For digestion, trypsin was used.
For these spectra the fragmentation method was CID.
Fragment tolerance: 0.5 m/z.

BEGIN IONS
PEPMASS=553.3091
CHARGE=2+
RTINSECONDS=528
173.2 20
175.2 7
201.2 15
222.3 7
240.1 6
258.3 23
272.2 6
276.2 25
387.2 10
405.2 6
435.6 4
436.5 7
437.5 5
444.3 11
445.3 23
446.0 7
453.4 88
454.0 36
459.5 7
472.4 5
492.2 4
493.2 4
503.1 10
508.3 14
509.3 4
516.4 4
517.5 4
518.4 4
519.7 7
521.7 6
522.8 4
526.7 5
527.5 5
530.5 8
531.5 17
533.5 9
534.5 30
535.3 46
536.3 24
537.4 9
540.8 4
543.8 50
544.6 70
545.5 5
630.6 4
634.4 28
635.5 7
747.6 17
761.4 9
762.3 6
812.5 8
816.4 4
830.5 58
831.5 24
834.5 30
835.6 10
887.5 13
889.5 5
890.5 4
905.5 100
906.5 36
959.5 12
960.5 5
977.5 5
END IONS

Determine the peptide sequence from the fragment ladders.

The precursor is at m/z 553.3091, its charge is 2+, and its neutral mass is 1104.604 Da.

With water plus a proton (19.018) as the starting point, the y ladder from the C-terminus reads:
y2 276.2: +257.2 = tentatively A + W, or E + K/Q, or R + T, order unknown
y3 405.2: +129.0 = E
y4 533.5: +128.3 = K/Q
y5 634.4: +100.9 = T
y6 747.6: +113.2 = L/I
y7 834.5: +86.9 = S
y8 905.5: +71.0 = A
Last y ion to whole peptide (MH+): 200.1 = tentatively A + E, or C + P, or L/I + S, or T + V, order unknown

Here is the b series, read from the N-terminus and starting from a proton (1.007):
b2 201.2: +200.2 = tentatively A + E, or C + P, or L/I + S, or T + V, order unknown
b3 272.2: +71.0 = A
b5 472.4: +200.2 = tentatively A + E, or C + P, or L/I + S, or T + V, order unknown
b ion 830.5: +358.1 = a gap, left open
b ion 959.5: +129.0 = E
Step from the last b ion to MH+ less water: 128.1 = K/Q

Putting the steps together: [200.2 Da]ASLT(K/Q)EE(K/Q). This is not a full sequence. L = Leu or Ile.

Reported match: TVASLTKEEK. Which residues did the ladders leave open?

200.2 = TV (calculated 200.116)
The whole peptide comes to 1104.603 Da, against 1104.604 measured.

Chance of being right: 99%
Assignments: 173.2 [a2], 201.2 [b2], 258.3 [y2-H2O], 272.2 [b3], 276.2 [y2], 387.2 [y3-H2O], 405.2 [y3], 444.3 [a5 or y8-H2O^2+], 453.4 [y8^2+], 472.4 [b5], 503.1 [y9^2+], 516.4 [y4-NH3], 533.5 [y4], 544.6 [precursor-H2O^2+], 634.4 [y5], 635.5 [y5 iso1], 747.6 [y6], 812.5 [b8-H2O], 816.4 [y7-H2O], 830.5 [b8], 831.5 [b8 iso1], 834.5 [y7], 835.6 [y7 iso1], 887.5 [y8-H2O], 905.5 [y8], 906.5 [y8 iso1], 959.5 [b9], 960.5 [b9 iso1]